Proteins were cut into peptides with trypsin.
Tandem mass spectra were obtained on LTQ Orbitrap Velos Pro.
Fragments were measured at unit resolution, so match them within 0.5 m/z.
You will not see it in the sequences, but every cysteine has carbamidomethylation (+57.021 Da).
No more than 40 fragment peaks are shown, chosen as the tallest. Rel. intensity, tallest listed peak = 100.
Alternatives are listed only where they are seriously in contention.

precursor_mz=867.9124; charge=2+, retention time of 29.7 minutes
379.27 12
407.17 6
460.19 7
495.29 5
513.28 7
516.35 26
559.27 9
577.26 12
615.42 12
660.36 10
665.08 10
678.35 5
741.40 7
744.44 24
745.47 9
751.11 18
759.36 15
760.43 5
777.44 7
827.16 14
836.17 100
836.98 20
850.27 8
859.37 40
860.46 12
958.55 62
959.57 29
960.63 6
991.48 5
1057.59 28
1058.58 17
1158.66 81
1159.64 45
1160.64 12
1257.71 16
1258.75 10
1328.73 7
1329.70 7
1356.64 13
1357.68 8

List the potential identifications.
SM(+15.99)GDAVTVVDEVHGFR
Estimated confidence: high, 99%

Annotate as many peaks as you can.
y3 379.27, b4 407.17, b5-H2O 460.19, y4 516.35, b6-H2O 559.27, b6 577.26, y5 615.42, b7-H2O 660.36, y12++ 665.08, b7 678.35, y6 744.44, y6 iso1 745.47, y14++ 751.11, b8-H2O 759.36, b8-H2O iso1 760.43, b8 777.44, y8 958.55, y8 iso1 959.57, b10 991.48, y9 1057.59, y9 iso1 1058.58, y10 1158.66, y10 iso1 1159.64, y11 1257.71, y11 iso1 1258.75, y12 1328.73, y12 iso1 1329.70, b13 1356.64, b13 iso1 1357.68

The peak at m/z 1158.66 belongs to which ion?
You are looking at y10 at m/z 1158.66, which corresponds to the last 10 residues (TVVDEVHGFR), charge 1+.

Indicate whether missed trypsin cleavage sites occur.
None present.

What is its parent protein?
Dye-decolorizing peroxidase (dyp, I6Y4U9), residues 122 to 137.

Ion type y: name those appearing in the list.
y3, y4, y5, y6, y8, y9, y10, y11, y12 and y14.